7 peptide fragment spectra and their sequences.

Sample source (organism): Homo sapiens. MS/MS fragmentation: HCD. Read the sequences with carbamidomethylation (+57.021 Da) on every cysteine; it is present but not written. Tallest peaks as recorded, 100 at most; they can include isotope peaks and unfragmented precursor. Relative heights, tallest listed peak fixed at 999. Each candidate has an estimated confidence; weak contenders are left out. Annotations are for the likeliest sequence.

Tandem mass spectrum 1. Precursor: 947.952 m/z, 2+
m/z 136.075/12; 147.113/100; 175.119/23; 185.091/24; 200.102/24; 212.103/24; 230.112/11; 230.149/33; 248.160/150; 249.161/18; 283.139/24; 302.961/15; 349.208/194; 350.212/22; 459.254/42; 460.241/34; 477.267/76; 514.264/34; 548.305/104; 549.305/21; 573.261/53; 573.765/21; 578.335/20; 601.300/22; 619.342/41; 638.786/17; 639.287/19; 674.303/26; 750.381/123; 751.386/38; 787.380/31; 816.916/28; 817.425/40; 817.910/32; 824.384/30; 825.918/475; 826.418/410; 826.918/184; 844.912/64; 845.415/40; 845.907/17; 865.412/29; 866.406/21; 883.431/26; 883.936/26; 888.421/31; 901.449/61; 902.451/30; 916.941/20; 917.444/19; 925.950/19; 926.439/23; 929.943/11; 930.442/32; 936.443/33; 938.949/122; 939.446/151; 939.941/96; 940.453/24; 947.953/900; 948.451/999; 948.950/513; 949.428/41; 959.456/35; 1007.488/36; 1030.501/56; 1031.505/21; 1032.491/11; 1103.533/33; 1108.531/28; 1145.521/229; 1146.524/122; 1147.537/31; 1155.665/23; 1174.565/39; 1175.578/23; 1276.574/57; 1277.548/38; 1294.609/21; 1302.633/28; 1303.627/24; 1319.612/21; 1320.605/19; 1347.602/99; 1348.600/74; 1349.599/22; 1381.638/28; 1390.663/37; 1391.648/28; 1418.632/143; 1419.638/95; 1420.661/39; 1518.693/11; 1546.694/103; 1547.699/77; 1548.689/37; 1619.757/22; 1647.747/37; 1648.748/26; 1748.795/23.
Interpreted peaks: y1 (147.113); internal AQ (200.102); internal QT-H2O (212.103); internal QT (230.112); y2-H2O (230.149); y2 (248.160); y2 isotope (249.161); y3 (349.208); y3 isotope (350.212); y4-H2O (459.254); y4-NH3 (460.241); y4 (477.267); b4 (514.264); y5 (548.305); y5 isotope (549.305); b10 2+ (573.261); b10 2+ isotope (573.765); b5 (601.300); y6 (619.342); b11 2+ (638.786); b11 2+ isotope (639.287); b12 2+ (674.303); y7 (750.381); y7 isotope (751.386); b6 (787.380); y15-H2O 2+ (816.916); y15-H2O 2+ isotope (817.425); b15 2+ (824.384); y15 2+ (825.918); y15 2+ isotope (826.418); y15 2+ 2nd isotope (826.918); y8 (865.412); y16 2+ (883.431); y16 2+ isotope (883.936); b7 (888.421); y9 (936.443); prec-H2O 2+ (938.949); prec-H2O 2+ isotope (939.446); prec-H2O 2+ 2nd isotope (939.941); prec 2+ (947.953); prec 2+ isotope (948.451); prec 2+ 2nd isotope (948.950); b8 (959.456); y10 (1007.488); b9 (1030.501); b9 isotope (1031.505); y11 (1108.531); b10 (1145.521); b10 isotope (1146.524); b11 (1276.574); y12 (1294.609); a12 (1319.612); a12 isotope (1320.605); b12 (1347.602); b12 isotope (1348.600); b12 2nd isotope (1349.599); y13 (1381.638); b13 (1418.632); b13 isotope (1419.638); a14 (1518.693); b14 (1546.694); b14 isotope (1547.699); b14 2nd isotope (1548.689); a15 (1619.757); b15 (1647.747); b15 isotope (1648.748); b16 (1748.795)
Proposed peptide: EDLRSWTAADMAAQTTK 99%
Formula: C79H127N23O29S; Calculated monoisotopic mass: 1893.8891 Da; Backbone bonds with an ion: 15 of 16; Order not shown by the fragments: L3-R4

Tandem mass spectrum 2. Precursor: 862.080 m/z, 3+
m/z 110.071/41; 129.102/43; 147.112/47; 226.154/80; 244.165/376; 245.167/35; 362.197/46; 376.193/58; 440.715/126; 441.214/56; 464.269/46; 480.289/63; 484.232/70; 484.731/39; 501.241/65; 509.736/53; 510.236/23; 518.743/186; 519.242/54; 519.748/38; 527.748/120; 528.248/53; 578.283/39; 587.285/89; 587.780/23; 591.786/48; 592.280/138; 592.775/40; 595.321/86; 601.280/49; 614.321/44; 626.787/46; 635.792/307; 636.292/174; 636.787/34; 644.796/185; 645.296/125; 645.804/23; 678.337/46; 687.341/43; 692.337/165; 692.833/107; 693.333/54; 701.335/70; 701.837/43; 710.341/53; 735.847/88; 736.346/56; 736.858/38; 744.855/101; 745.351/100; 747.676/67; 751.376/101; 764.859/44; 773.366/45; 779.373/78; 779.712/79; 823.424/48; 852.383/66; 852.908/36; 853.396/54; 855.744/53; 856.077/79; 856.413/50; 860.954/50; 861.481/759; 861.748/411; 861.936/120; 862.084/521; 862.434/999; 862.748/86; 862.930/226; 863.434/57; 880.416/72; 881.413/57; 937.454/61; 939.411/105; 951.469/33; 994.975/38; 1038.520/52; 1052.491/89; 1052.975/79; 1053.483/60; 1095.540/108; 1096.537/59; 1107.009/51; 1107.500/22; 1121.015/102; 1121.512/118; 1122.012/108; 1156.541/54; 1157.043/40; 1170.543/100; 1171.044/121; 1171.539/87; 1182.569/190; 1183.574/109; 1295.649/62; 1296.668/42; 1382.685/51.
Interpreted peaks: imm(H) (110.071); y1-H2O (129.102); y1 (147.112); y2-H2O (226.154); y2 (244.165); y2 isotope (245.167); y4 (480.289); y5-NH3 (578.283); y11 2+ (591.786); y5 (595.321); y6-H2O (692.337); y6-H2O isotope (693.333); y6 (710.341); y7 (823.424); y8 (951.469); y9 (1038.520); b19 2+ (1052.975); b19 2+ isotope (1053.483); y10 (1095.540); y10 isotope (1096.537); y11 (1182.569); y11 isotope (1183.574); y12 (1295.649); y13 (1382.685)
Proposed peptide: [Acetyl]-GMRDLHESSFSLSGSQIDDHVPK 90%
Formula: C109H170N32O39S; Calculated monoisotopic mass: 2583.2024 Da; Backbone bonds with an ion: 12 of 22; Order not shown by the fragments: G1-F10, H20-V21

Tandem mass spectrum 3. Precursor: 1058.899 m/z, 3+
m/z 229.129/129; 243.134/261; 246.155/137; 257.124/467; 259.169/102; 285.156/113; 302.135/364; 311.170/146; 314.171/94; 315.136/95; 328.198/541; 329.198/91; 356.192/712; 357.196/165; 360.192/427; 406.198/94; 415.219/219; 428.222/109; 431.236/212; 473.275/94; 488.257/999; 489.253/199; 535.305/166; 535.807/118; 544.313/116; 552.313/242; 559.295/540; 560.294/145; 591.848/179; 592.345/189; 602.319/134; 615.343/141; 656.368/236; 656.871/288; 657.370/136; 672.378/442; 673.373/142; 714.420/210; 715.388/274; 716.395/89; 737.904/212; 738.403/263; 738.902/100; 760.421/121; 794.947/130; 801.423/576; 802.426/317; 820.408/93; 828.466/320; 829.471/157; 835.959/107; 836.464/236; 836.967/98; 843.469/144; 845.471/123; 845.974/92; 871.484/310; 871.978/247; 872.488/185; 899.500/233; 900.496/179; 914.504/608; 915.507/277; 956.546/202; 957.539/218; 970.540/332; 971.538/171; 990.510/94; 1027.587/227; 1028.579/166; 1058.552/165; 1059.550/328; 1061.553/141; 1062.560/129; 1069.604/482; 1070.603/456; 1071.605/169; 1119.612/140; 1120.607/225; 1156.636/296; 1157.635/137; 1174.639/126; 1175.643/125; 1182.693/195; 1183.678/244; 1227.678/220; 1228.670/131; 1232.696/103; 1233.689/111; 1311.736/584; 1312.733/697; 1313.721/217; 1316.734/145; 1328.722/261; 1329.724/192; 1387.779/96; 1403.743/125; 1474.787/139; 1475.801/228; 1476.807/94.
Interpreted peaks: y2-NH3 (229.129); y2 (246.155); internal NAA (257.124); internal GVGA (285.156); internal TAE (302.135); internal AEI (314.171); internal LAGN (356.192); internal LAGN isotope (357.196); internal PVY (360.192); internal LEY (406.198); internal LTAE (415.219); y4 (431.236); y5 (488.257); y6 (559.295); y6 isotope (560.294); y7 (672.378); y8 (801.423); y8 isotope (802.426); y9 (914.504); y9 isotope (915.507); b9 (956.546); y10 (1027.587); y11 (1156.636); y11 isotope (1157.635); y12 (1227.678); b13 (1328.722); b13 isotope (1329.724)
Proposed peptide: [Carbamyl]-RIGVGAPVYMAAVLEYLTAEILELAGNAAR 90%
Formula: C142H232N38O42S; Calculated monoisotopic mass: 3173.6907 Da; Backbone bonds with an ion: 12 of 29; Order not shown by the fragments: R1-Y9, M10-V13, L14-T18, N27-A28, A29-R30

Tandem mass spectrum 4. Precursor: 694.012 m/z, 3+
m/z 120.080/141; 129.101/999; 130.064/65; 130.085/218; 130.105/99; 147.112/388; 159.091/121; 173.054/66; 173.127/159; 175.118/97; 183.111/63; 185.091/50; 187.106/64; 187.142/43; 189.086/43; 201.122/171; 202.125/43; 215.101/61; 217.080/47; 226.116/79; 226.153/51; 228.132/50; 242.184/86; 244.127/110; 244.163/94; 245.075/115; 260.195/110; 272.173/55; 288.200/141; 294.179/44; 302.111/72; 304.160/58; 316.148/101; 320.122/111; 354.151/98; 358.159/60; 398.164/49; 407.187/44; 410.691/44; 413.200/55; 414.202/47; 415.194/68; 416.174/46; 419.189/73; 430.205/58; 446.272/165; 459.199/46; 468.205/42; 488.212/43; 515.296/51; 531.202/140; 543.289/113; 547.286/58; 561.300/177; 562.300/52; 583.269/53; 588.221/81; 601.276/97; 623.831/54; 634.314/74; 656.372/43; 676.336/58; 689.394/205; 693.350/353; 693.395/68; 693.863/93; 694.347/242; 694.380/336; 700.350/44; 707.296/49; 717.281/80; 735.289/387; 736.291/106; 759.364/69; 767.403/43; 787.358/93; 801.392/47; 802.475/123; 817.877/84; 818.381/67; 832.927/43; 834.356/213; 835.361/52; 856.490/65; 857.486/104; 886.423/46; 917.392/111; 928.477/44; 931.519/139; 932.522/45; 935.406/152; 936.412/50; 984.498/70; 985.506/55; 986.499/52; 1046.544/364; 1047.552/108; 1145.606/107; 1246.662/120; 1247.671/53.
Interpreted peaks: imm(F) (120.080); y1-H2O (129.101); y1-NH3 (130.085); y1-H2O isotope (130.105); y1 (147.112); imm(W) (159.091); b2 (173.054); internal VT-CO (173.127); internal VT-H2O (183.111); internal VD-CO (187.106); internal VT (201.122); internal VT isotope (202.125); internal VD (215.101); internal DE-CO (217.080); y2-H2O (242.184); internal DK (244.127); internal DE (245.075); y2 (260.195); internal DW (302.111); internal TVD (316.148); internal DGF (320.122); internal DEL (358.159); b4-H2O (398.164); internal DWI (415.194); b4 (416.174); internal DGFV (419.189); internal KDW (430.205); y3 (446.272); b9-H2O 2+ (459.199); b9 2+ (468.205); b5 (531.202); y4-H2O (543.289); y4 (561.300); y4 isotope (562.300); b6 (588.221); y10 2+ (623.831); y5 (689.394); a7 (707.296); b7-H2O (717.281); b7 (735.289); b7 isotope (736.291); y6 (802.475); b15 2+ (817.877); b15 2+ isotope (818.381); y14 2+ (832.927); b8 (834.356); b8 isotope (835.361); b9-H2O (917.392); y7 (931.519); y7 isotope (932.522); b9 (935.406); b9 isotope (936.412); y8 (1046.544); y8 isotope (1047.552); y9 (1145.606); y10 (1246.662); y10 isotope (1247.671)
Proposed peptide: DGDKDGFVTVDELKDWIK 99%
Formula: C93H142N22O32; Calculated monoisotopic mass: 2079.0161 Da; Backbone bonds with an ion: 15 of 17; Order not shown by the fragments: D1-G2, D3-K4

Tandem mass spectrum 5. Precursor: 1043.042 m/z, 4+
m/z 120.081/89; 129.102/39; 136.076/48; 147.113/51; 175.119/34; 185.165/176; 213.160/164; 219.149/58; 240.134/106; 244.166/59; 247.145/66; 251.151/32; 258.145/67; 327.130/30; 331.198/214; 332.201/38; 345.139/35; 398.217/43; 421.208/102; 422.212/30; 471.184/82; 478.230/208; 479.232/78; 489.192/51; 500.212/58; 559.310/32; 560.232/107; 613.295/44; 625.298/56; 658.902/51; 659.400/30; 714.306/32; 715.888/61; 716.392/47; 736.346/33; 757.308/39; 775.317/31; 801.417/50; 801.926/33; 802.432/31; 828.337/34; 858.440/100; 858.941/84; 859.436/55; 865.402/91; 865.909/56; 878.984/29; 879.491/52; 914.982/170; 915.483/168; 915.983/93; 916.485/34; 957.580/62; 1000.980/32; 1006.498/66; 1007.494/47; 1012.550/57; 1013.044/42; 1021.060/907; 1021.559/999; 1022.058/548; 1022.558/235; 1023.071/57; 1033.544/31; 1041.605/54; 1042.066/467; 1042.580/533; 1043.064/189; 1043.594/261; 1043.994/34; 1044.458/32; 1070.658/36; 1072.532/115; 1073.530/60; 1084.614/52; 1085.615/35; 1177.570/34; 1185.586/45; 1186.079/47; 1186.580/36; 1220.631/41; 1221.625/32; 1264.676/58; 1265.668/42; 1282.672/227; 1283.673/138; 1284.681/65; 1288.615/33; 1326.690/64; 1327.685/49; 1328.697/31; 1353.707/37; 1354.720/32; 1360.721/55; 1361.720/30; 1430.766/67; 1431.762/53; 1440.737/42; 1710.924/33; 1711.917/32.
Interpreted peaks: imm(F) (120.081); y1-H2O (129.102); imm(Y) (136.076); y1 (147.113); internal GTV-H2O (240.134); internal GTV (258.145); y3 (331.198); y3 isotope (332.201); y7-H2O 2+ (421.208); y12 2+ (715.888); y12 2+ isotope (716.392); y14 2+ (801.417); y15 2+ (858.440); y15 2+ isotope (858.941); y15 2+ 2nd isotope (859.436); y16 2+ (914.982); y16 2+ isotope (915.483); y16 2+ 2nd isotope (915.983); y16 2+ 3rd isotope (916.485); y8 (1006.498); y8 isotope (1007.494); y18-NH3 2+ (1012.550); y18-NH3 2+ isotope (1013.044); y18 2+ (1021.060); y18 2+ isotope (1021.559); y18 2+ 2nd isotope (1022.058); y18 2+ 3rd isotope (1022.558); y10 (1220.631); y10 isotope (1221.625); y12 (1430.766); y12 isotope (1431.762)
Proposed peptide: [Carbamyl]-QYDSTHGKFHGTVKAENGKLVINGNPITIFQERDPSK 90%
Formula: C183H286N54O58; Calculated monoisotopic mass: 4168.1090 Da; Backbone bonds with an ion: 9 of 36; Order not shown by the fragments: Q1-K19, L20-V21, G24-N25, P26-I27, T28-I29, F30-D34, P35-S36

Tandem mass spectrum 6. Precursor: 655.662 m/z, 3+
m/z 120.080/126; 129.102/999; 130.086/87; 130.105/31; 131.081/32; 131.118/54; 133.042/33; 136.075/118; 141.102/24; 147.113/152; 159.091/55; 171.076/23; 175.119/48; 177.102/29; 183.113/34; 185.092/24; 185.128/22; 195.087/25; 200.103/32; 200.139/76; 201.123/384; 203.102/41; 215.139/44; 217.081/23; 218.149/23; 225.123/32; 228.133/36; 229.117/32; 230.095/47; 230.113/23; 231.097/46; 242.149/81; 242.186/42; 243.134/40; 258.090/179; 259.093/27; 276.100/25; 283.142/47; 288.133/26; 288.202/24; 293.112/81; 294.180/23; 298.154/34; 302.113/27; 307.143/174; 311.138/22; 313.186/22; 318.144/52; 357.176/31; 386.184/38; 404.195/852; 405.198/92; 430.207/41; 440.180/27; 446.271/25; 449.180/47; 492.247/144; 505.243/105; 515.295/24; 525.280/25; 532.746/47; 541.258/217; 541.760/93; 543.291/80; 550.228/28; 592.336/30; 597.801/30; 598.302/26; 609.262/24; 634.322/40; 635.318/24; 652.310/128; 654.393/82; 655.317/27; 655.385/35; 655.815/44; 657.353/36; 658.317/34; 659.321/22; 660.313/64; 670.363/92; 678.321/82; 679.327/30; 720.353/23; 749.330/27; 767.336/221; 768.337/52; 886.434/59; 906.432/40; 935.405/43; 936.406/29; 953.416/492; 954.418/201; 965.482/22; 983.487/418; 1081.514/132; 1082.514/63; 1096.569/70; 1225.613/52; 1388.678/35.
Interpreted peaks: imm(F) (120.080); y1-H2O (129.102); y1-NH3 (130.086); y1-H2O isotope (130.105); imm(C(cam)) (133.042); y1 (147.113); imm(W) (159.091); internal AL (185.128); a2 (201.123); b2 (229.117); internal PC-CO (230.095); internal IK (242.186); internal PC (258.090); internal PC isotope (259.093); internal WD (302.113); y2 (307.143); y5-NH3 2+ (318.144); y3-H2O (386.184); y3 (404.195); y3 isotope (405.198); internal KWD (430.207); internal WDF (449.180); y4 (505.243); y8-NH3 2+ (532.746); y8 2+ (541.258); y8 2+ isotope (541.760); internal DIKW (543.291); internal WDFT (550.228); y9 2+ (597.801); y9 2+ isotope (598.302); y5 (652.310); y6-H2O (749.330); y6 (767.336); y6 isotope (768.337); y7-H2O (935.405); y7-H2O isotope (936.406); y7 (953.416); y7 isotope (954.418); y8 (1081.514); y8 isotope (1082.514)
Proposed peptide: [Acetyl]-VSALSRDIKWDFTPCK 90%
Formula: C88H137N23O26S; Calculated monoisotopic mass: 1963.9826 Da; Backbone bonds with an ion: 10 of 15; Order not shown by the fragments: V1-S2, A3-D7

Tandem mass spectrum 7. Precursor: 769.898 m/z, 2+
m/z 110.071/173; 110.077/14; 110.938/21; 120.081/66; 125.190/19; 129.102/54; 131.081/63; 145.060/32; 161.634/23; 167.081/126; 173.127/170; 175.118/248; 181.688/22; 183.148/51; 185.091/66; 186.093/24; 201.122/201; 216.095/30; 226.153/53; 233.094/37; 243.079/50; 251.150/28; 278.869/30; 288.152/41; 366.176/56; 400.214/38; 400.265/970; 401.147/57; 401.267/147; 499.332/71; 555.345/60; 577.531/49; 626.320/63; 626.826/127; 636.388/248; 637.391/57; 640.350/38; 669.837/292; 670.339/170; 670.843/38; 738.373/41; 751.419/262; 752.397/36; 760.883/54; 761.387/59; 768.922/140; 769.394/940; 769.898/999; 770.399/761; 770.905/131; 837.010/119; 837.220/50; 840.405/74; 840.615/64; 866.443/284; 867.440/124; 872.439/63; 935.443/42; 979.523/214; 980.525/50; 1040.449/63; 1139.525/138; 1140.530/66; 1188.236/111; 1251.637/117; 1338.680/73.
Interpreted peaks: imm(H) (110.071); internal SG (145.060); a2 (173.127); y1 (175.118); b2 (201.122); internal SQ (216.095); internal PK (226.153); b3 (288.152); y3 (400.265); y3 isotope (401.267); y4 (499.332); y11 2+ (626.320); y5 (636.388); y5 isotope (637.391); y12 2+ (669.837); y12 2+ isotope (670.339); y12 2+ 2nd isotope (670.843); y6 (751.419); prec-H2O 2+ (760.883); prec-NH3 2+ (761.387); prec 2+ (769.898); prec 2+ isotope (770.399); prec 2+ 2nd isotope (770.905); y7 (866.443); y7 isotope (867.440); y8 (979.523); y8 isotope (980.525); b10 (1040.449); b11 (1139.525); b11 isotope (1140.530); y11 (1251.637); y12 (1338.680)
Proposed peptide: SLSGSQIDDHVPKR 99%
Formula: C64H107N21O23; Calculated monoisotopic mass: 1537.7849 Da; Backbone bonds with an ion: 9 of 13; Order not shown by the fragments: S1-L2, G4-Q6, P12-K13